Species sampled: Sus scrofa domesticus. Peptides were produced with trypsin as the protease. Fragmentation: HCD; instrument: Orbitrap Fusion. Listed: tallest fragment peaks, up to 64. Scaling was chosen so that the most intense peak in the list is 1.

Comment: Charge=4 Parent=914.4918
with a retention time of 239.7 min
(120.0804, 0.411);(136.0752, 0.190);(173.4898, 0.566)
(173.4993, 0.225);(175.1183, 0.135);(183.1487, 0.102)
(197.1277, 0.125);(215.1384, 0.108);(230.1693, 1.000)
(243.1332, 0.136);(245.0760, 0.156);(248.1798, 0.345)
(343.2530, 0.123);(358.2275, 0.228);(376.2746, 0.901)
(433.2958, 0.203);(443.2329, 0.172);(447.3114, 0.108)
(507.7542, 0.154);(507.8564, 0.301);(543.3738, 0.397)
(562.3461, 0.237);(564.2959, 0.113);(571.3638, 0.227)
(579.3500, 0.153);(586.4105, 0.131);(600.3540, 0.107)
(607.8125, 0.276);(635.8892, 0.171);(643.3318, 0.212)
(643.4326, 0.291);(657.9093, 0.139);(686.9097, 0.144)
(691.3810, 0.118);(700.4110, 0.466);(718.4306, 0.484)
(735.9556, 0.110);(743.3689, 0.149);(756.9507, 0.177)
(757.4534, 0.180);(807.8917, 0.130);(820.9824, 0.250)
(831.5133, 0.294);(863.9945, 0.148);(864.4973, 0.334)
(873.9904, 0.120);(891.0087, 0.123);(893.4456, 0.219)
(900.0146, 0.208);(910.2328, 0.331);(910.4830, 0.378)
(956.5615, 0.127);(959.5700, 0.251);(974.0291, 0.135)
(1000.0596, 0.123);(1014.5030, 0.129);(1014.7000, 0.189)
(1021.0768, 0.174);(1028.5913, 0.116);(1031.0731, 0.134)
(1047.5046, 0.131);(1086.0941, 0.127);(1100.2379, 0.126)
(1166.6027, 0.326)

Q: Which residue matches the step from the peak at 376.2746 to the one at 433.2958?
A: Gap: 57.0212 | Match: glycine (G) | Residue mass: 57.0215

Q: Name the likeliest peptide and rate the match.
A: (+229.16)-QLEAEK(+229.16)LELQSALEEAEASLEH(+57.02)EEGK(+229.16) [90%]

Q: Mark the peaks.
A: 230.1693 [intact tag]; 358.2275 [b1]; 376.2746 [y1]; 433.2958 [y2]; 443.2329 [y5++]; 507.7542 [y6++]; 564.2959 [y7++]; 579.3500 [b6++]; 600.3540 [b3]; 607.8125 [y8++]; 635.8892 [b7++]; 643.3318 [y9++]; 691.3810 [y4]; 700.4110 [b8++]; 743.3689 [y11++]; 756.9507 [b9++]; 757.4534 [b9++ isotope]; 807.8917 [y12++]; 820.9824 [b10++]; 864.4973 [b11++]; 891.0087 [b12-H2O++]; 900.0146 [b12++]; 910.2328 [parent-NH3++++]; 910.4830 [parent-NH3++++ isotope]; 956.5615 [b13++]; 1014.5030 [y6]; 1021.0768 [b14++]

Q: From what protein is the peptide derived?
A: Myosin-7 (MYH7, P79293), residues 1532 to 1557 (other genes whose proteins hold it: 10).

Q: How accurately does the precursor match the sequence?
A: The calculated m/z equals 914.4884; accordingly, the error equals +3.7 ppm.

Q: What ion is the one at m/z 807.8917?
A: m/z 807.8917 is identified as y12++, representing the last 12 residues (EAEASLEHEEGK), charge 2+.

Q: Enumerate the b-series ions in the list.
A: b1, b3, b6, b7, b8, b9, b10, b11, b12, b13 and b14.